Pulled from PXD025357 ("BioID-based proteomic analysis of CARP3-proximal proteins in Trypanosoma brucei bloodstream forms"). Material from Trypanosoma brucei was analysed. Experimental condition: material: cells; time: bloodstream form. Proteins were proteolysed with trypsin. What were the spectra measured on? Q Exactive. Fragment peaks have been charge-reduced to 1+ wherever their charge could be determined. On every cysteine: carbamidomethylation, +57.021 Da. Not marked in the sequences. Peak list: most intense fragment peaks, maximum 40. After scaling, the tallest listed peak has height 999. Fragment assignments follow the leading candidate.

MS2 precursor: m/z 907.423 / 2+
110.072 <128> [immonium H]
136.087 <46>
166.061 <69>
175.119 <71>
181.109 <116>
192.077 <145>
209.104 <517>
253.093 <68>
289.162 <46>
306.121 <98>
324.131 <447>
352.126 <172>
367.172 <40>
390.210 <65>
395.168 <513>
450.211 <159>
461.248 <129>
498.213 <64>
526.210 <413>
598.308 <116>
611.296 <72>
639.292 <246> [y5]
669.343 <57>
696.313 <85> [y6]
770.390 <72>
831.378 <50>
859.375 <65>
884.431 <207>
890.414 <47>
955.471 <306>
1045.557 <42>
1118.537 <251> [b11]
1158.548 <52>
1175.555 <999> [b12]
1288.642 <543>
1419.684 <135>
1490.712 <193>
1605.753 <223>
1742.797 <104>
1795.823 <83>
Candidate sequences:
- GHSIAFDFATAGEAEYK (60%)
- other (40%)
Neutral mass: 1812.831 Da